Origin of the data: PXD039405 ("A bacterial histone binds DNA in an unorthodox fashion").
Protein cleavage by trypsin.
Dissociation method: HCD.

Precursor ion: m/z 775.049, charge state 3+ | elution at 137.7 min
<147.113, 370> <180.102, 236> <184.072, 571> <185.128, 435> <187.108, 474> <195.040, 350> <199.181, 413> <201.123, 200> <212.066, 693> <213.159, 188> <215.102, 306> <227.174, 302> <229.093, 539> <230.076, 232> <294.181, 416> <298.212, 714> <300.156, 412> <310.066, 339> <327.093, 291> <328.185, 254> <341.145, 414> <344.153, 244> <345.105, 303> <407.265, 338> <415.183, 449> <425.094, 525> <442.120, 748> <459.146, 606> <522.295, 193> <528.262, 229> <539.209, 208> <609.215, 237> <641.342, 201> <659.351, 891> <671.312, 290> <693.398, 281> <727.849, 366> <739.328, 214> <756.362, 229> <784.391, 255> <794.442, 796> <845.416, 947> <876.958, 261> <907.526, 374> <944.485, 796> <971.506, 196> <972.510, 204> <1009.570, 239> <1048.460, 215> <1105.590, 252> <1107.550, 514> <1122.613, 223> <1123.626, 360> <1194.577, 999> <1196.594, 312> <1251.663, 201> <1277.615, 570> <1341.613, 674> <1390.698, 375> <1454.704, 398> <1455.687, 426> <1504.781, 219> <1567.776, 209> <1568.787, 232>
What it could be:
- NNDDIAIIIM[Oxidation]SYVADHDIFK	0.99
Mods: oxidation on M10
Formula: C103H159N25O34S
Backbone bonds with an ion: 14 of 19
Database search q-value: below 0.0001
Protein match: Transcriptional regulator (B9G79_02165, A0A1Z3N4Q6)
Location: 81-100
Order taken from the database: I5-I7, A14-D15
Annotation:
y1: 147.113
internal IA: 185.128
internal II-CO: 199.181
b2-NH3: 212.066
internal II: 227.174
b2: 229.093
internal ND: 230.076
y2: 294.181
internal IAI: 298.212
internal DIA: 300.156
b3-NH3: 327.093
internal NDD: 345.105
y3: 407.265
internal DDIA: 415.183
b4-NH3: 442.120
b4: 459.146
y4: 522.295
y5-H2O: 641.342
y5: 659.351
y11^2+: 671.312
y12^2+: 727.849
b7-NH3: 739.328
y13^2+: 784.391
y7: 845.416
y8: 944.485
y9: 1107.550
y10: 1194.577
y11-CH4SO: 1277.615
y11: 1341.613
y12-CH4SO: 1390.698
y12: 1454.704
y13: 1567.776
y13 M+1: 1568.787
Probably co-isolated: VDGSVSVLVDVQNTLTTNAFLK (3+, m/z 774.09): b2 215.102, y7 794.442, y8 907.526, b10 971.506, y10 1122.613